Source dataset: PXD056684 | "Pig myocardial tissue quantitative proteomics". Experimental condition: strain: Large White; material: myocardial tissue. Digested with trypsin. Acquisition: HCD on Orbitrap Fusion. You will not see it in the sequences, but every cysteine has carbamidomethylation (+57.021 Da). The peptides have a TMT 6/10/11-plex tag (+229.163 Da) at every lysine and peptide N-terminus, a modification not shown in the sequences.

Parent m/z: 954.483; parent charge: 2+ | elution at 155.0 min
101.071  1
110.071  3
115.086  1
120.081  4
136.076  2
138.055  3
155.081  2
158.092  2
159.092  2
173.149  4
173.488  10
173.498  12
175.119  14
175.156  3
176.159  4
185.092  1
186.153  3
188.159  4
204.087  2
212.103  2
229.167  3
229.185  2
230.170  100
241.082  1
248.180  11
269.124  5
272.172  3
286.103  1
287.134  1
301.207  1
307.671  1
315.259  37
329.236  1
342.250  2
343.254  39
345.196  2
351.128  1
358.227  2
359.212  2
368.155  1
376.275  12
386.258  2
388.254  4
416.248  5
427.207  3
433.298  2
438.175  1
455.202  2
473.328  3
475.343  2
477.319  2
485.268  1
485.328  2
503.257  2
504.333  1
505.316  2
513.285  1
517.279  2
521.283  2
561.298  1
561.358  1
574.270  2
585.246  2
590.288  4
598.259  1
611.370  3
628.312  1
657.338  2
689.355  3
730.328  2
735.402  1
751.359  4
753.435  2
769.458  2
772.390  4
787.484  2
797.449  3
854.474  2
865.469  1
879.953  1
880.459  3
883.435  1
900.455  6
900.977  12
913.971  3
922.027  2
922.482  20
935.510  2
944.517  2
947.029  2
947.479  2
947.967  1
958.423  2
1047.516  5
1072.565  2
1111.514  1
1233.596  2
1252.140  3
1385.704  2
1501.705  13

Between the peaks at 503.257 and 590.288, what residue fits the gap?
The spacing comes out at 87.031. That corresponds to serine (S), residue mass 87.032.

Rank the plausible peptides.
IPGNWFQM(ox)VSAQER
Est. probability: 0.99

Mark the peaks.
y1 (175.119), y4 (503.257), y5 (590.288), y6 (689.355), y9 (1111.514), b1 (343.254), b4 (611.370), b5 (797.449), b6 (944.517), y1-NH3 (158.092), y2-NH3 (287.134), y7-CH4SO (772.390), y8-CH4SO (900.455), y9-CH4SO (1047.516), y10-CH4SO (1233.596), a1 (315.259), a5 (769.458), precursor-CH4SO^2 (922.482), int(PGN) (269.124), int(PGNW) (455.202), int(PGNWFQ) (730.328), Q immonium (101.071), F immonium (120.081), W immonium (159.092), intact tag (230.170)

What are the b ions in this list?
b1, b4, b5 and b6.

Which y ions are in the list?
y1, y4, y5, y6 and y9.